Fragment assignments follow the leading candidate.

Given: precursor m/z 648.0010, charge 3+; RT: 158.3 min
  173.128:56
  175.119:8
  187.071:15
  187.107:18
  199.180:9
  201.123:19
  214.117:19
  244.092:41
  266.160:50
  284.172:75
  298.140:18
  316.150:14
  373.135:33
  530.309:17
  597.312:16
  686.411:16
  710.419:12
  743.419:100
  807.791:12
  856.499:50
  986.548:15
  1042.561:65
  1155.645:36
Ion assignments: a2 = 173.128, int. GE = 187.071, b2 = 201.123, int. VN = 214.117, int. NE = 244.092, y2-18 = 266.160, y2 = 284.172, b3-18 = 298.140, b3 = 316.150, int. NEE = 373.135, y4 = 530.309, y6 = 686.411, y7 = 743.419, y8 = 856.499, y10 = 1042.561, y11 = 1155.645
Sequence: VTDVNEELGEIGGVFVHK
Probability correct: 0.99
Lower-ranked matches: none close
Modifications: none
Molecular formula: C86H136N22O29
Theoretical neutral mass: 1940.9844 Da
Matched intensity: 88%
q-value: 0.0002
Neutral mass: 1940.981 Da

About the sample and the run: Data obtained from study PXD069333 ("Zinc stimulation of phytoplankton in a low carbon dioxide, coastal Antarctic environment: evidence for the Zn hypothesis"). Sample conditions: organism: marine phytoplankton community (marine metagenome); material: seawater particulate biomass on GFF filter; setting: coastal Antarctic surface ocean, shipboard incubation. The digesting enzyme was trypsin. Data were collected on Orbitrap Fusion.